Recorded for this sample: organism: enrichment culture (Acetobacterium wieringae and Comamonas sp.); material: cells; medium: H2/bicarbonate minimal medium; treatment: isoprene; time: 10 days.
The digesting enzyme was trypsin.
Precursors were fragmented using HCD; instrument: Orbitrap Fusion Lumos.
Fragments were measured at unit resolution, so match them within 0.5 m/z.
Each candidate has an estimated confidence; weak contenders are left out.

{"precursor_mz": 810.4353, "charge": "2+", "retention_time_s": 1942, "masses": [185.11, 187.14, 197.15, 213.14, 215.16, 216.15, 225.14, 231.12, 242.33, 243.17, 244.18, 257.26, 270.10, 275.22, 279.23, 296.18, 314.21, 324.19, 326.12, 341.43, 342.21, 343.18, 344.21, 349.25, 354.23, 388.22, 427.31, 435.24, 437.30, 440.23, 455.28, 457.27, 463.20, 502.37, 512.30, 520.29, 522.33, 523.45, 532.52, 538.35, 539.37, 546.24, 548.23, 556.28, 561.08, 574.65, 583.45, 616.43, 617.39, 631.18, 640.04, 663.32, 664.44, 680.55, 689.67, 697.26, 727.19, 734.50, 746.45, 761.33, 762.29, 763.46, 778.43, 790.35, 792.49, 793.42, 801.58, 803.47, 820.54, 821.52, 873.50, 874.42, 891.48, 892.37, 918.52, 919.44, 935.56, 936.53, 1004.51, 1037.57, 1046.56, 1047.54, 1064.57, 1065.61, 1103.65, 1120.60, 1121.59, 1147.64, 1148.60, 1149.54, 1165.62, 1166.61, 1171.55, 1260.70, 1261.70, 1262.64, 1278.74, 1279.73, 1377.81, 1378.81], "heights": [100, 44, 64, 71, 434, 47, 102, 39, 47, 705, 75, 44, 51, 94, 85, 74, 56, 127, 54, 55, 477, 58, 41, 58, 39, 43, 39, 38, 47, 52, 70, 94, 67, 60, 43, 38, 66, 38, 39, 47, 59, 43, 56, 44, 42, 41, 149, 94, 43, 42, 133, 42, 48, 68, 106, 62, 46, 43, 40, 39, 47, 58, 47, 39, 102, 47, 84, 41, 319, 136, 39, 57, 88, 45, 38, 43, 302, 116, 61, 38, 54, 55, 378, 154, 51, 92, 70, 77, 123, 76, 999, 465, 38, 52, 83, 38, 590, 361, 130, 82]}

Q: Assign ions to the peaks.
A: 275.22 -> y2, 502.37 -> y4, 616.43 -> y5, 763.46 -> y6, 820.54 -> y7, 935.56 -> y8, 1064.57 -> y9, 1165.62 -> y10, 583.45 -> y10(2+), 1278.74 -> y11, 640.04 -> y11(2+), 1377.81 -> y12, 689.67 -> y12(2+), 243.17 -> b2, 342.21 -> b3, 455.28 -> b4, 556.28 -> b5, 1004.51 -> b9, 257.26 -> y2-18, 803.47 -> y7-17, 918.52 -> y8-17, 1046.56 -> y9-18, 1047.54 -> y9-17, 1147.64 -> y10-18, 1148.60 -> y10-17, 1260.70 -> y11-18, 1261.70 -> y11-17, 225.14 -> b2-18, 324.19 -> b3-18, 437.30 -> b4-18, 538.35 -> b5-18, 215.16 -> a2, 314.21 -> a3, 427.31 -> a4, 801.58 -> precursor-18(2+), 617.39 -> y5 13C, 821.52 -> y7 13C, 936.53 -> y8 13C, 1065.61 -> y9 13C, 1149.54 -> y10-17 13C, 1166.61 -> y10 13C, 1262.64 -> y11-17 13C, 1279.73 -> y11 13C, 1378.81 -> y12 13C

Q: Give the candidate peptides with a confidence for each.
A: ELVITEDGFNNIKK (firm)

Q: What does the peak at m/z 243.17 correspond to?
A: At m/z 243.17: b2, corresponding to the first 2 residues (EL), charge 1+.

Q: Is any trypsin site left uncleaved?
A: missed=1; after K13.

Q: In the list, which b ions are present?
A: b2, b3, b4, b5 and b9.